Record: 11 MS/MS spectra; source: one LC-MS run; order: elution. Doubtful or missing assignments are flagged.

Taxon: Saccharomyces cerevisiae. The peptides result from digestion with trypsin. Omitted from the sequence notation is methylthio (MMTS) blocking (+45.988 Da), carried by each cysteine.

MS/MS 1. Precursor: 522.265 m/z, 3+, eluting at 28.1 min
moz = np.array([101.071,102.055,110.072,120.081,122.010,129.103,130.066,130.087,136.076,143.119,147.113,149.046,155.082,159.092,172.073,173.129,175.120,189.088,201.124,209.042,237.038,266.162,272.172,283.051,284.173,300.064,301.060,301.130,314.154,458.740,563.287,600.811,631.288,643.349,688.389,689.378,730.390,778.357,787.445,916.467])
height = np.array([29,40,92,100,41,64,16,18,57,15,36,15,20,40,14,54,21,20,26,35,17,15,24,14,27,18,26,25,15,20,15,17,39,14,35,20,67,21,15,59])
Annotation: 147.113 = y1; 284.173 = y2; 688.389 = y5; 787.445 = y6; 301.130 = b2; 631.288 = b5; 778.357 = b6; 129.103 = y1-H2O; 130.087 = y1-NH3; 266.162 = y2-H2O; 101.071 = Q immonium; 110.072 = H immonium; 120.081 = F immonium; 136.076 = Y immonium
Call: HYTTQFVYQIHK
Match confidence: 90%
Formula: C74H105N19O19
Calculated monoisotopic mass: 1563.7834 Da
Protein's organism: Saccharomyces cerevisiae

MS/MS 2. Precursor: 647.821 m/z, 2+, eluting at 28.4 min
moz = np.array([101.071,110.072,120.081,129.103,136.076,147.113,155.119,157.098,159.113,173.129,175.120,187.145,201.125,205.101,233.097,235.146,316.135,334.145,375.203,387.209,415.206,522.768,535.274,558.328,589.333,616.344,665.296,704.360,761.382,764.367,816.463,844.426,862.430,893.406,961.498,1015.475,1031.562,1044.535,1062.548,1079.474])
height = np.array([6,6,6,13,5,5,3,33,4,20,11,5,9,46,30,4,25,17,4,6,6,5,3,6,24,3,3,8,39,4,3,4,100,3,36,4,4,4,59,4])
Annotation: 147.113 = y1; 1062.548 = y10; 233.097 = b2; 761.382 = b8; 129.103 = y1-H2O; 1044.535 = y10-H2O; 522.768 = y10-H2O^2; 205.101 = a2
Call: TMGALSVTWNSK
Match confidence: 35%

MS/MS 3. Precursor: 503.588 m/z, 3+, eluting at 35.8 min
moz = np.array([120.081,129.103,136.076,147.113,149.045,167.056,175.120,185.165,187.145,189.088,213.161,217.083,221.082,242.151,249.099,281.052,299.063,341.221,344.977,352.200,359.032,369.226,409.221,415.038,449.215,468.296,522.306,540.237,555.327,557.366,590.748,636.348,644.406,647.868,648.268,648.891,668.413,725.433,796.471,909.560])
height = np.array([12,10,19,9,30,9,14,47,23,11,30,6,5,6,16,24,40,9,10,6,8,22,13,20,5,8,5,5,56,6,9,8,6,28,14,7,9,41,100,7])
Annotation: 175.120 = y1; 409.221 = y3; 522.306 = y4; 636.348 = y5; 120.081 = F immonium; 136.076 = Y immonium
Call: KPNPYDSANIFSR
Match confidence: 90%
Formula: C67H101N19O21
Calculated monoisotopic mass: 1507.7419 Da
Protein's organism: Saccharomyces cerevisiae

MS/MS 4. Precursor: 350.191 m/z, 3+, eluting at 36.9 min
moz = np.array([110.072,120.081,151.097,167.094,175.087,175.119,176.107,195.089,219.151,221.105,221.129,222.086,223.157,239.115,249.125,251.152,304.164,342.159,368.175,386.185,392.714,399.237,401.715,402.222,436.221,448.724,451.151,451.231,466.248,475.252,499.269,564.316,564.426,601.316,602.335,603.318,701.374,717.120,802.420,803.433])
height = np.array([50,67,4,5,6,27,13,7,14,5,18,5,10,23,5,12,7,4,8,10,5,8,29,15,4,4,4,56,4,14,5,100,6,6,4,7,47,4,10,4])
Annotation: 175.119 = y1; 304.164 = y2; 451.231 = y3; 564.316 = y4; 701.374 = y5; 802.420 = y6; 401.715 = y6^2; 475.252 = y7^2; 392.714 = y6-H2O^2; 466.248 = y7-H2O^2; 219.151 = a2; 221.105 = int(TH-H2O); 221.129 = int(FT-CO); 223.157 = int(HL-CO); 239.115 = int(TH); 249.125 = int(FT); 251.152 = int(HL); 368.175 = int(FTH-H2O); 386.185 = int(FTH); 499.269 = int(FTHL); 110.072 = H immonium; 120.081 = F immonium
Call: VFTHLFER
Match confidence: 99%
Formula: C50H73N13O12
Calculated monoisotopic mass: 1047.5502 Da
Protein's organism: Saccharomyces cerevisiae

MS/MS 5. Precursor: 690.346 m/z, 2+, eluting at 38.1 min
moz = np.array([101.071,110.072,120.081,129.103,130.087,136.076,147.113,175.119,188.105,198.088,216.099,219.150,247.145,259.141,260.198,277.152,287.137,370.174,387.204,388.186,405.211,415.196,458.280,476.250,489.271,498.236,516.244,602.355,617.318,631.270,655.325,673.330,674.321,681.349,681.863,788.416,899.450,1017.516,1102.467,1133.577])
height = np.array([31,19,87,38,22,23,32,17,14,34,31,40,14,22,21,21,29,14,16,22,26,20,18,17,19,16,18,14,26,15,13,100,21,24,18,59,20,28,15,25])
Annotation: 147.113 = y1; 260.198 = y2; 489.271 = y4; 602.355 = y5; 788.416 = y7; 1017.516 = y9; 216.099 = b2; 129.103 = y1-H2O; 130.087 = y1-NH3; 899.450 = y8-NH3; 617.318 = y11-H2O^2; 198.088 = b2-H2O; 101.071 = a1; 188.105 = a2; 681.349 = prec-H2O^2; 287.137 = int(TQG); 120.081 = F immonium
Call: QSFTQGELNDLK
Match confidence: 99%
Formula: C59H94N16O22
Calculated monoisotopic mass: 1378.6729 Da
Protein's organism: Saccharomyces cerevisiae

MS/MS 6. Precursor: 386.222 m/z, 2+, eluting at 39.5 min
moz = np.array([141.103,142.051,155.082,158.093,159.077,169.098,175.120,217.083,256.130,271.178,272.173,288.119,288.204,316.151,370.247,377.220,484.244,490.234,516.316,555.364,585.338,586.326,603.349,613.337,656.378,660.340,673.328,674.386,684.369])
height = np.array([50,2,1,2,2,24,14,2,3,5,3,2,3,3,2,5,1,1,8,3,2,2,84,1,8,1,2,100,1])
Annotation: 175.120 = y1; 272.173 = y2; 158.093 = y1-NH3; 377.220 = prec-H2O^2
Call: AVTDLPR
Match confidence: 85%
Formula: C33H58N10O11
Calculated monoisotopic mass: 770.4287 Da
Protein's organism: Saccharomyces cerevisiae

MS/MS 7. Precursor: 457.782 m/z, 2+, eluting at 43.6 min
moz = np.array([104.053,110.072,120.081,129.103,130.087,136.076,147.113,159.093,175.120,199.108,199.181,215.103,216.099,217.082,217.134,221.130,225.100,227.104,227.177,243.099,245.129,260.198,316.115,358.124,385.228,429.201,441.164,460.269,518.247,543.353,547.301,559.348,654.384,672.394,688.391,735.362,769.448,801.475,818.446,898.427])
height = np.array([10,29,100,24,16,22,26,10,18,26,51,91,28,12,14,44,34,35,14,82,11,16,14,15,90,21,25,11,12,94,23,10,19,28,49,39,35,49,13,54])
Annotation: 147.113 = y1; 260.198 = y2; 559.348 = y5; 688.391 = y6; 801.475 = y7; 227.177 = b2; 129.103 = y1-H2O; 130.087 = y1-NH3; 199.181 = a2
Call: ILEDALLK
Match confidence: 99%
Formula: C42H75N9O13
Calculated monoisotopic mass: 913.5484 Da
Protein's organism: Saccharomyces cerevisiae

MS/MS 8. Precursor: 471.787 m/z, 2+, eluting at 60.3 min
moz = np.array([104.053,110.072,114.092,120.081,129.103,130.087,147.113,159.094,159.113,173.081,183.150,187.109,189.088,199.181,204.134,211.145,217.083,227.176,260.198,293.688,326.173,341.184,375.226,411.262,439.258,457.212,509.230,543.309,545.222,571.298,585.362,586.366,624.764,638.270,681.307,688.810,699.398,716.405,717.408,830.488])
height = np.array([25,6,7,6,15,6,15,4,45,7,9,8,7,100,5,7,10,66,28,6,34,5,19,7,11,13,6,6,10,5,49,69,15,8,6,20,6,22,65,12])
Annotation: 147.113 = y1; 260.198 = y2; 375.226 = y3; 585.362 = y5; 716.405 = y6; 227.176 = b2; 129.103 = y1-H2O; 130.087 = y1-NH3; 199.181 = a2; 183.150 = int(PI-CO); 211.145 = int(PI); 326.173 = int(PID); 439.258 = int(PIDL); 457.212 = int(MPID); 104.053 = M immonium
Call: LLMPIDLK
Match confidence: 99%
Formula: C44H79N9O11S
Calculated monoisotopic mass: 941.5620 Da
Protein's organism: Saccharomyces cerevisiae

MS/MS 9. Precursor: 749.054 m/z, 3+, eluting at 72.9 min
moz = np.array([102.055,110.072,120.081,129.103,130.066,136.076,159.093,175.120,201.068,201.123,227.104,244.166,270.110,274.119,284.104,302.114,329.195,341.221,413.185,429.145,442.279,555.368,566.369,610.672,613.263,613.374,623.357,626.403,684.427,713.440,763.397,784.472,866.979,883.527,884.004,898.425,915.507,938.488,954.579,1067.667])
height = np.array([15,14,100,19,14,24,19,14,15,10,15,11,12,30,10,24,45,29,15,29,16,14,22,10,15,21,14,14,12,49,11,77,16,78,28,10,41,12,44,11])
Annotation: 175.120 = y1; 613.374 = y5; 866.979 = y15^2; 915.507 = y16^2; 610.672 = y16^3; 302.114 = b2; 284.104 = b2-H2O; 274.119 = a2; 102.055 = E immonium; 110.072 = H immonium; 159.093 = W immonium
Call: DWNPPLGLLHM[+15.9949]ENVPVELR
Match confidence: 90%
Formula: C101H157N27O29S
Calculated monoisotopic mass: 2244.1361 Da
Protein's organism: Saccharomyces cerevisiae

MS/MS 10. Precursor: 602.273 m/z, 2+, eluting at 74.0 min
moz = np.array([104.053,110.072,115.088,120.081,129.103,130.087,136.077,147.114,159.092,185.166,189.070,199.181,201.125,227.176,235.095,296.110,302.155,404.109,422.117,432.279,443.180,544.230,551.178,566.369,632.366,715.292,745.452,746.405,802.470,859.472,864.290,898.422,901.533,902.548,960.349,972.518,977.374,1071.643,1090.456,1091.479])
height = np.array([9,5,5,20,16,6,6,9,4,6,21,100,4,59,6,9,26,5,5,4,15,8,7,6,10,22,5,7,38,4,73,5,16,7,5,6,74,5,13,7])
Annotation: 147.114 = y1; 296.110 = y2; 443.180 = y3; 544.230 = y4; 715.292 = y6; 864.290 = y7; 977.374 = y8; 1090.456 = y9; 227.176 = b2; 129.103 = y1-H2O; 130.087 = y1-NH3; 960.349 = y8-NH3; 199.181 = a2; 422.117 = int(CGNT); 120.081 = F immonium
Call: ILICGNTFCK
Match confidence: 99%
Formula: C51H86N12O13S4
Calculated monoisotopic mass: 1202.5320 Da
Protein's organism: Saccharomyces cerevisiae
Probably co-isolated: MGLVGLAETLAK, 2+, precursor 601.84. Ions: 189.070 = b2; 302.155 = b3; 632.366 = y6; 745.452 = y7; 802.470 = y8; 901.533 = y9; 1071.643 = y11

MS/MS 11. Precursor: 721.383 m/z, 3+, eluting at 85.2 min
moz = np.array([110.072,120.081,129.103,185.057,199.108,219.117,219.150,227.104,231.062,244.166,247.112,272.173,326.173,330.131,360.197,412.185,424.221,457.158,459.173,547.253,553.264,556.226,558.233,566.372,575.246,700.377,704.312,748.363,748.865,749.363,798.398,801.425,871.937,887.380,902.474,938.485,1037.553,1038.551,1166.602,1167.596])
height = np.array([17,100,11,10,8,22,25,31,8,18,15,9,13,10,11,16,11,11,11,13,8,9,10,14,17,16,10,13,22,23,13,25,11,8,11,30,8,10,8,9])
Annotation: 244.166 = y2; 556.226 = y4; 887.380 = y7; 247.112 = b2; 360.197 = b3; 129.103 = y1-H2O; 219.117 = a2; 110.072 = H immonium; 120.081 = F immonium
Call: M[+15.9949]VIPSIGVHIVLPSFYCPK
Match confidence: 90%
Formula: C101H160N22O24S3
Calculated monoisotopic mass: 2161.1138 Da
Protein's organism: Saccharomyces cerevisiae